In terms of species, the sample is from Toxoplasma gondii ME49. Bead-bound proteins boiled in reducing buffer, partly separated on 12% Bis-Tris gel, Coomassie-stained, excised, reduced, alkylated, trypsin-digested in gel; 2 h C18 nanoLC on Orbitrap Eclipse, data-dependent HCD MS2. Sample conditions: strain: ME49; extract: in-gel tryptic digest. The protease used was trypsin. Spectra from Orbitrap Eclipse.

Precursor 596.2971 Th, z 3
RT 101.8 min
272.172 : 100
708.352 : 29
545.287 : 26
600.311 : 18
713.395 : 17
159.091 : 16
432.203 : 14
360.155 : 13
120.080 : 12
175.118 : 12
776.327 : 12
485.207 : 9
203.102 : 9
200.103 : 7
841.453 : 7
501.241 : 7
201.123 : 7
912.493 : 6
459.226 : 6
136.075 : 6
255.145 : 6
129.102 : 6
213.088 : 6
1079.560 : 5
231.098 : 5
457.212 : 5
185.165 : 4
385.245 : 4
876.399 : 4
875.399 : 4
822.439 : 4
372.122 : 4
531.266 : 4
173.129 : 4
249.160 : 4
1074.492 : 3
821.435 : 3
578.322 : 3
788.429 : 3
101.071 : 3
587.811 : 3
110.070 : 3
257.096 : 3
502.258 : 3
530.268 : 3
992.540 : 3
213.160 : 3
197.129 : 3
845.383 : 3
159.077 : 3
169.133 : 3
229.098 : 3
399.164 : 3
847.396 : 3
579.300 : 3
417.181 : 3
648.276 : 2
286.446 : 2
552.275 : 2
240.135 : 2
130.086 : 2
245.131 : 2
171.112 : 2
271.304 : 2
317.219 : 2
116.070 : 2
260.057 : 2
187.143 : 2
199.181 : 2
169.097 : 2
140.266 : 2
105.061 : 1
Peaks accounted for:
- 272.172: y2
- 600.311: y5
- 713.395: y6
- 159.091: imm W
- 360.155: PDF internal
- 120.080: imm F
- 175.118: y1
- 776.327: b6
- 203.102: a2
- 200.103: AQ internal
- 841.453: y7
- 501.241: y4
- 912.493: y8
- 459.226: PDFV internal
- 255.145: y2-17
- 213.088: b2-18
- 231.098: b2
- 185.165: IV-28 internal
- 876.399: b7 M+1
- 875.399: b7
- 1074.492: b9
- 101.071: imm Q
- 213.160: IV internal
- 399.164: b3-18
- 847.396: a7
- 417.181: b3
- 171.112: VA internal
Possible sequences: {"TEWPDFVAQIVNDPR": "99%"}
Chemical formula: C81H119N21O25
Monoisotopic mass: 1785.8686 Da
Precursor error: +0.5 ppm
Backbone bonds with an ion: 10 of 14
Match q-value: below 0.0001
From protein: WW domain protein (TGME49_306220, A0A125YQ80)
Organism: Toxoplasma gondii
Observed mass: 1785.869 Da